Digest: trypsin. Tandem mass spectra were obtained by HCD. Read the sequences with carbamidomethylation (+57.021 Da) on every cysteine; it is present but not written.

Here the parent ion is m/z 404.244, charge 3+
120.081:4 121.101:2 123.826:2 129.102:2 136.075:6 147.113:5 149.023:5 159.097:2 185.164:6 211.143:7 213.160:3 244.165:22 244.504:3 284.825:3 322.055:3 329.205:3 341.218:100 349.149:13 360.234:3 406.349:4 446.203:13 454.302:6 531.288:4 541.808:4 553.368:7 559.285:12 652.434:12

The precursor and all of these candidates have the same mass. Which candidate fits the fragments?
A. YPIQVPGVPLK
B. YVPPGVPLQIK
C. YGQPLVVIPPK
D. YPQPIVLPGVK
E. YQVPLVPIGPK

It is C, YGQPLVVIPPK. b and y ions matched to peaks: 1 for A, 1 for B, 9 for C, 1 for D and 2 for E.

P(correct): 0.99
Ions assigned: 129.102 y1-H2O, 136.075 imm. Y, 147.113 y1, 185.164 int. LV-CO, 211.143 int. PL, 213.160 int. LV, 244.165 y2, 341.218 y3, 349.149 b3, 446.203 b4, 454.302 y4, 531.288 a5, 553.368 y5, 559.285 b5, 652.434 y6